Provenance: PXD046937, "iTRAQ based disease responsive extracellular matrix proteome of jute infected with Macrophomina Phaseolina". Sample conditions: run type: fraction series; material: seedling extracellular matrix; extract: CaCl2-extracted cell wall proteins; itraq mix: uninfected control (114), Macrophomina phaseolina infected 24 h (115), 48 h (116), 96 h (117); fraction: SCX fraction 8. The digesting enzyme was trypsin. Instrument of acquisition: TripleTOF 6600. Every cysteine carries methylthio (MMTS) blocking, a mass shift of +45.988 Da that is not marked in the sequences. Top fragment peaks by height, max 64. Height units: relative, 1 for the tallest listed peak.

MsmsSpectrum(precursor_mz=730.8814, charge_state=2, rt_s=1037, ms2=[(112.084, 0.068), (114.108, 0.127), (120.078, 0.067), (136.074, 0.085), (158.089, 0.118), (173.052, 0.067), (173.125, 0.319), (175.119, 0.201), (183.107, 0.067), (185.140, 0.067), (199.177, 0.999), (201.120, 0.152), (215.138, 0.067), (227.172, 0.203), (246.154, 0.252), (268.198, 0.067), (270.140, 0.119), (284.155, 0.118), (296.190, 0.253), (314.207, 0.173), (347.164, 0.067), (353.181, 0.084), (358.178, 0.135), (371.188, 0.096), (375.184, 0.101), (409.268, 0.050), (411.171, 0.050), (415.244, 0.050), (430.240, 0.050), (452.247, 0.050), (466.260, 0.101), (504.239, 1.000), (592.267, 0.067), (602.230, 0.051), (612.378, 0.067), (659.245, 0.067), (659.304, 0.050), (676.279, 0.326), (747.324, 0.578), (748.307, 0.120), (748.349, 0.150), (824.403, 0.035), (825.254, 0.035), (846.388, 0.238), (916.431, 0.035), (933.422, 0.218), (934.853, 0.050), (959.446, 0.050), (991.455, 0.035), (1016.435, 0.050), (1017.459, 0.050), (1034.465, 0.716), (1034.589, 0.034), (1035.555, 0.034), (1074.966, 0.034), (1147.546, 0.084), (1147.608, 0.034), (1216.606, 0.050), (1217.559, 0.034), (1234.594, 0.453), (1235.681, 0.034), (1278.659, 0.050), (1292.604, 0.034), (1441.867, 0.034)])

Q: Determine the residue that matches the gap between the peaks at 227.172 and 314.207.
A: They sit 87.035 apart, and that matches serine (S) (residue mass 87.032).

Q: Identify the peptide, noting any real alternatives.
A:
* LLSITSVAGDEEAR (high)

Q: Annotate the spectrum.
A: 112.084 immonium R-NH3, 158.089 y(1)-NH3, 173.052 internal GD, 173.125 internal LS-CO, 175.119 y(1), 199.177 a(2), 201.120 internal LS, 215.138 internal IT, 227.172 b(2), 246.154 y(2), 296.190 b(3)-H2O, 314.207 b(3), 358.178 y(3)-NH3, 409.268 b(4)-H2O, 504.239 y(4), 602.230 y(5)-NH3, 659.245 y(6)-NH3, 676.279 y(6), 747.324 y(7), 846.388 y(8), 933.422 y(9), 1016.435 y(10)-H2O, 1017.459 y(10)-NH3, 1034.465 y(10), 1147.546 y(11), 1217.559 y(12)-NH3, 1234.594 y(12)